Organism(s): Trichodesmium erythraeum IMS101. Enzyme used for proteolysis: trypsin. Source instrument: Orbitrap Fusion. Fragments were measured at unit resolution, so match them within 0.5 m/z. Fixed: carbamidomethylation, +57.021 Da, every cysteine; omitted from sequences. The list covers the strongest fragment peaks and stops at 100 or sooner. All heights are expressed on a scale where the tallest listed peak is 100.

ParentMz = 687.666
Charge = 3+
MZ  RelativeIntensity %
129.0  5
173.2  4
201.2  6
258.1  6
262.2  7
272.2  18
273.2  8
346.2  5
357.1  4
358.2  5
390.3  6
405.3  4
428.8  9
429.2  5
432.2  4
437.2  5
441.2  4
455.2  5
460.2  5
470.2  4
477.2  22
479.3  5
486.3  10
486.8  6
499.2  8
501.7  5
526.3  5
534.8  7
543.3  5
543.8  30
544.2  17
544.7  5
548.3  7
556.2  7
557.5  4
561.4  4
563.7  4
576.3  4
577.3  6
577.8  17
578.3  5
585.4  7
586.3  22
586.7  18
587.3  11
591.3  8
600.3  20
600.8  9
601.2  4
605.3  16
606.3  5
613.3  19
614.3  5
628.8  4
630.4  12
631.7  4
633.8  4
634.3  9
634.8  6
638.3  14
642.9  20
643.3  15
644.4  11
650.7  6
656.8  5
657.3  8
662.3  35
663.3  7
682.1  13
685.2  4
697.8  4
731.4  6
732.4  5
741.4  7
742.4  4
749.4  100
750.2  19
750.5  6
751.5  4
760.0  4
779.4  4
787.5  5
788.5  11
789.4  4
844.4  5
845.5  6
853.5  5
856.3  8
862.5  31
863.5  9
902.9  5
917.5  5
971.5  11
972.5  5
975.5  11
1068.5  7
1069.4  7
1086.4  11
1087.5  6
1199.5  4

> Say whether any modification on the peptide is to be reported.
No, there is none to report.

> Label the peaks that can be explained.
y2 +DK (262.2), y3 +Q (390.3), y4 +S (477.2), y5 +A (548.3), y6 +G (605.3), y7 +G (662.3), y8 +S (749.4), y9 +L (862.5), y10 +L (975.5), b2 +DR (272.2), b4 +LN (499.2), b5 +G (556.2), b6 +G (613.3), b7 +K (741.4), b8++ +D (428.8), b9 +D (971.5), b10 +D (1086.4), b10++ (543.8), b11 +L (1199.5), b11++ (600.3), b12++ +L (656.8), y4-NH3 (460.2), y9-H2O (844.4), y9-NH3 (845.5), b10-H2O (1068.5), b9++ or b14+++ (486.3), y6 isotope (606.3), b6 isotope (614.3), y7 isotope (663.3), y9 isotope (863.5), b9 isotope (972.5), b10 isotope (1087.5)

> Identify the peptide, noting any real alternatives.
DRLNGGKDDDLLSGGASQDK
Confidence in the match: 99%

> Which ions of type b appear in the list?
b2, b4, b5, b6, b7, b8, b9, b10, b11 and b12.